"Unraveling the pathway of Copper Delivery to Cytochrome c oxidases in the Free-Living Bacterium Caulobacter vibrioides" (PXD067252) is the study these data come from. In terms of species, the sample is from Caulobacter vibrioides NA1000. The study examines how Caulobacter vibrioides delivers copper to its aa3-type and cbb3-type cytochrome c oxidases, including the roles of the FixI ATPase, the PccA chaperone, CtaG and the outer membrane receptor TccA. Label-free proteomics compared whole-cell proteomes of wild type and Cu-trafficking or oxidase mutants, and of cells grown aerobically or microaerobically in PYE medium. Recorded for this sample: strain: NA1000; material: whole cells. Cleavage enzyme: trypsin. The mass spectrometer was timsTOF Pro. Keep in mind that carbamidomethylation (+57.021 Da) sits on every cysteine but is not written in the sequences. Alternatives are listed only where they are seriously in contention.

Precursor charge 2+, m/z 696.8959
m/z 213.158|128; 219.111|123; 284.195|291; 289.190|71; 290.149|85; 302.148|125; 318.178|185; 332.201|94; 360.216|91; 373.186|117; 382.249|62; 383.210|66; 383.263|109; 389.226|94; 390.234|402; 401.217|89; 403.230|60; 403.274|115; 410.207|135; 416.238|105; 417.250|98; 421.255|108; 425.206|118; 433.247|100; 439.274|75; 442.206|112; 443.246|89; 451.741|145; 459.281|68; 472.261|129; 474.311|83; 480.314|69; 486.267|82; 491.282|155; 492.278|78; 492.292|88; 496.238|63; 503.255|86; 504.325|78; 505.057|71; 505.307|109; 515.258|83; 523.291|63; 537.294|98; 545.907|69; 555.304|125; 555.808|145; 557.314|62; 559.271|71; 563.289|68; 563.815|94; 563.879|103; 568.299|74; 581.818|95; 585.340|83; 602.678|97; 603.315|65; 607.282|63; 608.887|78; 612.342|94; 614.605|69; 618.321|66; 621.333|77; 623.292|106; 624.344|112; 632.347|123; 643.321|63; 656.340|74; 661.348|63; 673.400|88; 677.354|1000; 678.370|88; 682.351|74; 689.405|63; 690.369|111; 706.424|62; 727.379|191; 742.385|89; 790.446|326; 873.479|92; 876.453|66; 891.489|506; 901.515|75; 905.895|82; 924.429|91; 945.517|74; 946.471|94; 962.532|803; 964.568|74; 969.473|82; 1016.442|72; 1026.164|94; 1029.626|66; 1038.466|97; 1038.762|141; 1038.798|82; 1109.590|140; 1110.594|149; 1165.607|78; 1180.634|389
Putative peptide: IVAFATLWTTAAK (0.99)
Modified residues: none | Chemical formula: C67H105N15O17 | Calculated mass: 1391.7813 Da | Bond coverage: 9 of 12 | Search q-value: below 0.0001 | Protein: Oxacillin resistance-associated protein fmtC (CCNA_02127, A0A0H3C9V2) | Protein positions: 409-421 | Taxon: Caulobacter vibrioides | Order not fixed by the main ion series: I1-V2, A11-K13
Ions assigned: 677.354 (y(6)); 962.532 (y(9)); 891.489 (y(8)); 390.234 (y(4)); 1180.634 (y(11)); 790.446 (y(7)); 284.195 (b(3)); 318.178 (internal VAF); 491.282 (y(5)); 1110.594 (y(10) 13C); 555.808 (y(10)^2+ 13C); 1109.590 (y(10)); 213.158 (b(2)); 555.304 (y(10)^2+); 581.818 (y(11)-H2O^2+); 873.479 (y(8)-H2O); 401.217 (internal TLW); 290.149 (internal AFA); 585.340 (b(6)-H2O); 945.517 (y(9)-NH3); 289.190 (y(3)); 383.210 (internal TLW-H2O)